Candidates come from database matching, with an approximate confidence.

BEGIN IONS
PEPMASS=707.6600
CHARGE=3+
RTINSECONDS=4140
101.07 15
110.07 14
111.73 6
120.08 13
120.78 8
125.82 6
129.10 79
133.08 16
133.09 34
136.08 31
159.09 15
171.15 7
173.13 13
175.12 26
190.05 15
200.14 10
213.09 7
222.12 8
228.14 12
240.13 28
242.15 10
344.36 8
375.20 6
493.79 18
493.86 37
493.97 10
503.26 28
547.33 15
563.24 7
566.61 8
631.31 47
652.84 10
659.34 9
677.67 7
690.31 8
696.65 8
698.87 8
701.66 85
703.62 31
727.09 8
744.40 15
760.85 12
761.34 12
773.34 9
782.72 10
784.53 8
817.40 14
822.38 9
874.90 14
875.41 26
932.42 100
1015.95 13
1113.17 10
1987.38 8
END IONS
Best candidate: EKDDIQ[+0.9840]RAEC[+57.0215]MLQQAER (confidence 99%)
Calculated mass: 2119.9627 Da
Mass error: -2.1 ppm
Intensity explained: 42%
Species: Homo sapiens
Neutral mass: 2119.958 Da
Fragment matches: imm(Q) at 101.07, y(1) at 175.12, b(2)-H2O at 240.13, y(3) at 375.20, y(4) at 503.26, y(5) at 631.31, precursor-H2O³⁺ at 701.66, y(6) at 744.40, y(12)²⁺ at 760.85, y(13)²⁺ at 817.40, y(14)²⁺ at 874.90, y(14)²⁺ 13C at 875.41, y(15)²⁺ at 932.42

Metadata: Organism of origin: Homo sapiens. The peptides result from digestion with trypsin. Acquired with HCD fragmentation.